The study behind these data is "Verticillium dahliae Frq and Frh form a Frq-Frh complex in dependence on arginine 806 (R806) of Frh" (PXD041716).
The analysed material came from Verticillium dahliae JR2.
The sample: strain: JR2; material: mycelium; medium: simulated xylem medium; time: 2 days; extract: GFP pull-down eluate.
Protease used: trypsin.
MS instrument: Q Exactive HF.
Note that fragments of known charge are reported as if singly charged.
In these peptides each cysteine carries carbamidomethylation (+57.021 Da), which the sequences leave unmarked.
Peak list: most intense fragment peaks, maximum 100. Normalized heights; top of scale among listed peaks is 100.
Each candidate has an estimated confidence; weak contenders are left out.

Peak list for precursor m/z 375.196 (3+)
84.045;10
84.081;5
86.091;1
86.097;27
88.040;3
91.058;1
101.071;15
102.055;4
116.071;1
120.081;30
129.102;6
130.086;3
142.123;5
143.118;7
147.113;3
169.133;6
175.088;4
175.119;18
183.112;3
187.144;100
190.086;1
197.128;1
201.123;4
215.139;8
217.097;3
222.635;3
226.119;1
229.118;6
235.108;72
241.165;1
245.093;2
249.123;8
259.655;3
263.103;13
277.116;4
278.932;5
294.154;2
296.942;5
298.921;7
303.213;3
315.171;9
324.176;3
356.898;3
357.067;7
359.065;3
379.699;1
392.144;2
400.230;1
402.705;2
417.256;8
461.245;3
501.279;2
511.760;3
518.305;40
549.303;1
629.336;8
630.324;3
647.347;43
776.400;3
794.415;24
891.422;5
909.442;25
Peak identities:
* 175.119 = y1+
* 303.213 = y2+
* 417.256 = y3+
* 518.305 = y4+
* 259.655 = y4++
* 647.347 = y5+
* 324.176 = y5++
* 794.415 = y6+
* 909.442 = y7+
* 215.139 = b2+
* 400.230 = y3-NH3+
* 501.279 = y4-NH3+
* 629.336 = y5-H2O+
* 630.324 = y5-NH3+
* 315.171 = y5-H2O++
* 776.400 = y6-H2O+
* 197.128 = b2-H2O+
* 187.144 = a2+
* 201.123 = LD-CO internal
* 229.118 = LD internal
* 235.108 = DF-CO internal
* 249.123 = FE-CO internal
* 263.103 = DF internal
* 277.116 = FE internal
* 392.144 = DFE internal
* 84.045 = Imm-E-H2O
* 84.081 = Imm-K-NH3
* 86.097 = Imm-L/I
* 88.040 = Imm-D
* 102.055 = Imm-E
* 120.081 = Imm-F
First choice: TLDFETNKR (very high)
Mods: none; Chemical formula: C48H78N14O17; Share of listed intensity explained: 81%; Backbone bonds with an ion: 7 of 8; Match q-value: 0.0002; Observed mass: 1122.566 Da; Termini: one end was not made by the enzyme; Order not shown by the fragments: T1-L2